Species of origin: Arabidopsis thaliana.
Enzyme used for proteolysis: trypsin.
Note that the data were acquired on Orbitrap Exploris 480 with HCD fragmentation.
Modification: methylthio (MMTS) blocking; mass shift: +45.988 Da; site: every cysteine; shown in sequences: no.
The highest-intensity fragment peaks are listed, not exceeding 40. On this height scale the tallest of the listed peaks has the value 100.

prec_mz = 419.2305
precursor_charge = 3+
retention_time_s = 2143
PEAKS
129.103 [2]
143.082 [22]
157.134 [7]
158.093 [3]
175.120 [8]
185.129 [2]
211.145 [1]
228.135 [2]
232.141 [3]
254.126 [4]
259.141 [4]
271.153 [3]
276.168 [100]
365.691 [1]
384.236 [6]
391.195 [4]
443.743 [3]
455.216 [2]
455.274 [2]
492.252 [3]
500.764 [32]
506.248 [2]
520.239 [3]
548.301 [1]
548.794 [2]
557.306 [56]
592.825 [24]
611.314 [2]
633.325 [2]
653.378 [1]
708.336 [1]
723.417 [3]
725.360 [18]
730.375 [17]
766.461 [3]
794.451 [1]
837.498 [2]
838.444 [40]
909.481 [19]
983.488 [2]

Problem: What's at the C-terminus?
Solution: R, arginine.

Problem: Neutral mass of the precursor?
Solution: 1254.670 Da [(m/z − 1.00728) × 3].

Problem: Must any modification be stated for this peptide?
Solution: The answer is no.

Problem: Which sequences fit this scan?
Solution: {"AALNRPLEDTR": "99%"}

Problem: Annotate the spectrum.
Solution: y1 +R = 175.120; y2 +T = 276.168; y3 +D = 391.195; y4 +E = 520.239; y5 +L = 633.325; y6 +P = 730.375; y6(2+) = 365.691; y7(2+) +R = 443.743; y8(2+) +N = 500.764; y9(2+) +L = 557.306; y10(2+) +A = 592.825; b2 +AA = 143.082; y1-NH3 = 158.093; y2-NH3 = 259.141; y8-NH3 = 983.488; y8-NH3(2+) = 492.252; y9-H2O(2+) = 548.301; y9-NH3(2+) = 548.794; internal AL-CO = 157.134; internal AL = 185.129; internal PL = 211.145; internal LN = 228.135; internal NR = 271.153; internal LNR = 384.236; internal PLED = 455.216; internal ALNR = 455.274

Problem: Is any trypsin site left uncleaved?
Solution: None were missed.

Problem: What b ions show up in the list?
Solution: b2.

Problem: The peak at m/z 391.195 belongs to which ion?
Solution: You are looking at y3 at m/z 391.195, which corresponds to the last 3 residues (DTR), charge 1+.

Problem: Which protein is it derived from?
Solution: Methylcrotonoyl-CoA carboxylase beta chain, mitochondrial (MCCB, Q9LDD8), residues 571 to 581; number of other genes with the same peptide: 2.